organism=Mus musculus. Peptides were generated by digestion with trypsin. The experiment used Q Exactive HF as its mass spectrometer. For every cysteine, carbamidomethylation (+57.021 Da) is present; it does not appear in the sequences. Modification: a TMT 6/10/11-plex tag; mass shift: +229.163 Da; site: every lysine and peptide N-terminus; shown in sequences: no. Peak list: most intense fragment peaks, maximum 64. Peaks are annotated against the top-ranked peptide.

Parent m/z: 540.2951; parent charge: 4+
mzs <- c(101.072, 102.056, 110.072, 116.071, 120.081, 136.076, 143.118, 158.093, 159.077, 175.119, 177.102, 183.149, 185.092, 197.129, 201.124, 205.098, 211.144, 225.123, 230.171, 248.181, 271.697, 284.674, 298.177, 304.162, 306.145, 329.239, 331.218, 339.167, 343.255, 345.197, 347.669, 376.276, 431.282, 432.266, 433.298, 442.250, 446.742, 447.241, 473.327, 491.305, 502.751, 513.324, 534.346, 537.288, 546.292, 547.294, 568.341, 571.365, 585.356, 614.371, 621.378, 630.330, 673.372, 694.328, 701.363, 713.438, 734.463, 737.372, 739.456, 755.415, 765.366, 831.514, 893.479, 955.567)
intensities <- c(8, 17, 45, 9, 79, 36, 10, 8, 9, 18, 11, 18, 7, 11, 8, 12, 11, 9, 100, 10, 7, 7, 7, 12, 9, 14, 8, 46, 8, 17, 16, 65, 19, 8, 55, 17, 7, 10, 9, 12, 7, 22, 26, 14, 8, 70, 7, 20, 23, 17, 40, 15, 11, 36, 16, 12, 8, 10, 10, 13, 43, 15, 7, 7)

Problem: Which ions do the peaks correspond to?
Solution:
y1 +K: 376.276
y2 +G: 433.298
y3 +T: 534.346
y4 +S: 621.378
y5 +L: 734.463
y6 +P: 831.514
b1 +T: 331.218
b2 +T: 432.266
b3 +D: 547.294
b4 +M(+15.99): 694.328
b5 +A: 765.366
b4-64: 630.330
b5-64: 701.363
a5: 737.372
int SPL: 298.177
int TGF: 306.145
immonium F: 120.081
intact tag: 230.171

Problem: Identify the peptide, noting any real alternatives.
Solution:
- TTDM(+15.99)AVTGFASPLSTGK, high

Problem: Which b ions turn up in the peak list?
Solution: b1, b2, b3, b4 and b5.

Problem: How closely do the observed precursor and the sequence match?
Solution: Compared with the calculated m/z (540.2921), the error amounts to +5.5 ppm.

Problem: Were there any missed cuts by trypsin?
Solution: There are none.